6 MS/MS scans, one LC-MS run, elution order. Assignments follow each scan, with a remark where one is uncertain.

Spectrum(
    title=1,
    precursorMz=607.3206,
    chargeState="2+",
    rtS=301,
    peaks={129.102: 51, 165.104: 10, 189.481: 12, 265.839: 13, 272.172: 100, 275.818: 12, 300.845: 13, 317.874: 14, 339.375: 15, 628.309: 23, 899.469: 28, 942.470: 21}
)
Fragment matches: y2 (272.172); y8 (899.469); b9 (942.470); int(PVMGKD) (628.309)
Peptide call: DAKPVMGKDPR
Match confidence: low, 60%
Neutral mass: 1212.627 Da

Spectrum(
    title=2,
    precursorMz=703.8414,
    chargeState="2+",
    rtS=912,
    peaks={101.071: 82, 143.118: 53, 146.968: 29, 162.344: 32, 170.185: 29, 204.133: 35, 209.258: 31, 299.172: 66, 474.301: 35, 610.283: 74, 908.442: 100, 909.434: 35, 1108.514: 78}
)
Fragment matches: y2 (204.133); y5 (474.301); y9 (908.442); y11 (1108.514); b3 (299.172); y12-NH3++ (610.283); a2 (143.118); immonium Q (101.071)
Peptide call: GLQAEGMMDKAAGK
Match confidence: high, 90%
Modifications: none
Theoretical neutral mass: 1405.6694 Da
Precursor mass error: -0.8 ppm
Cleavages seen: 4 of 13
Neutral mass: 1405.668 Da
Stretches of unproven order: G1-Q3, A4-E5, G6-D9, K10-A12, G13-K14

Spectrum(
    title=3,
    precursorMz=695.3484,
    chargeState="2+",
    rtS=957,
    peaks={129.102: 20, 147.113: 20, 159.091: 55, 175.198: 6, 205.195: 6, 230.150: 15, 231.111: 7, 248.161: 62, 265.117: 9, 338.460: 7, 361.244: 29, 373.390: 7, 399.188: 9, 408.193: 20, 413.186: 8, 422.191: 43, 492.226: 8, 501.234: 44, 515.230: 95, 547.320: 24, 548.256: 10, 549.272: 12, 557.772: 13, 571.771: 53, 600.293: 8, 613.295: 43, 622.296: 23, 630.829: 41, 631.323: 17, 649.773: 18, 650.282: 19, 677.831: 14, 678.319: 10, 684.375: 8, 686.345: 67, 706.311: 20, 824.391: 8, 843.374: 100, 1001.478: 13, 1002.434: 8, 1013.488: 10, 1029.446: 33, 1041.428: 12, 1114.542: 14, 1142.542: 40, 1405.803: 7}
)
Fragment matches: y1 (147.113); y2 (248.161); y3 (361.244); y4 (547.320); y5 (684.375); y9++ (630.829); b5 (706.311); b6 (843.374); b6++ (422.191); b7 (1029.446); b7++ (515.230); b8 (1142.542); b8++ (571.771); b9++ (622.296); y1-H2O (129.102); y2-H2O (230.150); b6-H2O++ (413.186); b9-H2O++ (613.295); a2 (265.117); a5 (678.319); a8 (1114.542); precursor-H2O++ (686.345); immonium W (159.091)
Peptide call: EYRQEHWLTK
Match confidence: very high, 99%
Modifications: none
Theoretical neutral mass: 1388.6837 Da
Precursor mass error: -1.0 ppm
Cleavages seen: 6 of 9
Neutral mass: 1388.682 Da
Stretches of unproven order: Y2-E5

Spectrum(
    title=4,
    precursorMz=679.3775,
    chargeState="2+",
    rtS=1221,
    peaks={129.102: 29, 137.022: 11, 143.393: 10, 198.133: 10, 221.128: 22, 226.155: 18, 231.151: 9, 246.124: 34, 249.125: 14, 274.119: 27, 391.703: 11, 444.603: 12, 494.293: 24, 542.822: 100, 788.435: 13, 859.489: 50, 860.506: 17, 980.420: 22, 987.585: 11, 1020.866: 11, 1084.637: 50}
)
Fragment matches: y9 (859.489); y10 (987.585); y10++ (494.293); y11 (1084.637); y11++ (542.822); b2 (274.119); y1-H2O (129.102); a2 (246.124); int(PK) (226.155)
Peptide call: SWPKAEAAGLTVK
Match confidence: high, 90%
Modifications: none
Theoretical neutral mass: 1356.7402 Da
Precursor mass error: +0.2 ppm
Cleavages seen: 3 of 12
Neutral mass: 1356.740 Da
Stretches of unproven order: S1-W2, A5-K13

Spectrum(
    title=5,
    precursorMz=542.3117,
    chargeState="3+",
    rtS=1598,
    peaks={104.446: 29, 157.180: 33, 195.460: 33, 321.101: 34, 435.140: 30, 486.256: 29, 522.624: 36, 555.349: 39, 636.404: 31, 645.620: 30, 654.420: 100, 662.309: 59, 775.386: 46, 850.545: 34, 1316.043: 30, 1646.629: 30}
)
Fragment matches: y5 (662.309); y6 (775.386); y8++ (486.256); b5 (555.349); b6 (654.420); b8 (850.545); b6-H2O (636.404)
Peptide call: KLEAIVPVINNQMR
Match confidence: high, 90%
Modifications: none
Theoretical neutral mass: 1623.9130 Da
Precursor mass error: +0.1 ppm
Cleavages seen: 4 of 13
Neutral mass: 1623.913 Da
Stretches of unproven order: K1-I5, P7-V8, N10-R14

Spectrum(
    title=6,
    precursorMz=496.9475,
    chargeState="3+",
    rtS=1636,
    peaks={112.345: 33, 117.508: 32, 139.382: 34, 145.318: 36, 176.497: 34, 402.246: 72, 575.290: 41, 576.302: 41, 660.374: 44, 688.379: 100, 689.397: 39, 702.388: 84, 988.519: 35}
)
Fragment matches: y4 (402.246); y8 (702.388); b5 (575.290); b6 (688.379); b10 (988.519)
Peptide call: DRFGVIVGSGVGGLR
Match confidence: high, 90%
Modifications: none
Theoretical neutral mass: 1487.8209 Da
Precursor mass error: -0.1 ppm
Cleavages seen: 5 of 14
Neutral mass: 1487.821 Da
Stretches of unproven order: D1-V5, G8-G10, G12-R15

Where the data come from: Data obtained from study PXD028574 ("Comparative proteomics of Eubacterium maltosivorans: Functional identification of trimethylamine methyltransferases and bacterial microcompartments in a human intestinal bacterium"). The biological material was derived from Eubacterium maltosivorans. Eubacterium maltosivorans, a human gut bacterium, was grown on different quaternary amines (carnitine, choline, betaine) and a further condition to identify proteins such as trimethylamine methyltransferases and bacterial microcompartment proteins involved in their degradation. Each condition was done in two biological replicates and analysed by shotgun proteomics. Proteolysis was carried out with trypsin. Data were collected with HCD fragmentation on Orbitrap Exploris 480.